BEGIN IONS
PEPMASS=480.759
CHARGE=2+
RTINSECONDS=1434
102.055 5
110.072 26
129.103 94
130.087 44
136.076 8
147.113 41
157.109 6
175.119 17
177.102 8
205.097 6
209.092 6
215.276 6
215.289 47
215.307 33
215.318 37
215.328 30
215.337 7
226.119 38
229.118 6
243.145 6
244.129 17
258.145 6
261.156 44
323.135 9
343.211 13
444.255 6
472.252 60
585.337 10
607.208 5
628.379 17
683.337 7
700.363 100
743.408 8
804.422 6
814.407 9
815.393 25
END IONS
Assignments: 700.363 = b6, 129.103 = y1-H2O, 472.252 = b4, 130.087 = y1-NH3, 261.156 = y2, 147.113 = y1, 244.129 = y2-NH3, 343.211 = b3, 585.337 = b5, 814.407 = b7, 683.337 = b6-NH3, 243.145 = y2-H2O, 229.118 = VE internal, 444.255 = a4, 102.055 = imm(E)
Candidate peptides:
1. RSVEIDNK	very strong
Elemental formula: C39H69N13O15
Calculated mass: 959.5036 Da
Taxon: Homo sapiens
Measured neutral mass: 959.503 Da

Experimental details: Antibody cross-linked to CNBr-activated Sepharose 4B, pull-down from membrane or nuclear extracts; target band excised from Coomassie-stained SDS-PAGE, in-gel digested; LC-MS/MS on Q Exactive or LTQ Orbitrap Velos. Conditions of this sample: material: SDS-PAGE gel band of immunoprecipitate; treatment: immunoprecipitation with monoclonal antibody; extract: antibody pull-down, in-gel digest. The peptides come from proteins digested with trypsin. Ion dissociation was performed by HCD.